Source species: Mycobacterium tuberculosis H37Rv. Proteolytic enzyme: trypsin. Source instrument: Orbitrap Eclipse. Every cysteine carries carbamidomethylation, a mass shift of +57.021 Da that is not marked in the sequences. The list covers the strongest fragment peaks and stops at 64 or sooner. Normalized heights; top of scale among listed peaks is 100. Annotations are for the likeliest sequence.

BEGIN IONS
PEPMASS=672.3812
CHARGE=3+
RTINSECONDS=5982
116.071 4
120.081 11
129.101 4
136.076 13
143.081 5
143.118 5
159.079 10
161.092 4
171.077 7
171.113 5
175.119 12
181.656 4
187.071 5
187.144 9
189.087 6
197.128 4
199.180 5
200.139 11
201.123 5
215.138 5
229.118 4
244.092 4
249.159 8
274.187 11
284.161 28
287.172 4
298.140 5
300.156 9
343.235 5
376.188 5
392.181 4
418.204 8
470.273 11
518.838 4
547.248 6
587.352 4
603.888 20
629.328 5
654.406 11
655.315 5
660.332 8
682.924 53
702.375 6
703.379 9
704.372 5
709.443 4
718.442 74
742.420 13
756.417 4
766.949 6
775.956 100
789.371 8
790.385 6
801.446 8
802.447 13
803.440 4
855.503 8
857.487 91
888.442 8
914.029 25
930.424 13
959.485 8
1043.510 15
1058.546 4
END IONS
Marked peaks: 175.119 y1 +R, 470.273 y4 +PPT, 518.838 y9 2+, 603.888 y11 2+ +GI, 682.924 y13 2+ +GT, 718.442 y14 2+ +A, 775.956 y15 2+ +D, 857.487 y16 2+ +Y, 914.029 y17 2+ +L, 189.087 b2 +ST, 709.443 y14-H2O 2+, 766.949 y15-H2O 2+, 171.077 b2-H2O, 284.161 b3-H2O, 161.092 a2, 143.118 internal-GI-CO, 171.113 internal-GI, 187.071 internal-DA, 244.092 internal-DAG, 392.181 internal-LYD, 136.076 Imm-Y
Sequence: STLYDAGTGIALIIRPPTR
Reliability: high
Error: +0.3 ppm | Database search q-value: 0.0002 | Protein match: Probable sulfatase (atsG, Q6MX51) | Species: Mycobacterium tuberculosis | Observed mass: 2014.122 Da | Order not shown by the fragments: S1-T2, G7-T8, G9-I10, A11-R15, P16-T18
Apparently also in the isolation window: TIAQTVGEGVVAVELEGEGR [z=3] - 215.138 b2, 418.204 y4, 547.248 y5, 660.332 y6, 789.371 y7, 888.442 y8, 959.485 y9, 1058.546 y10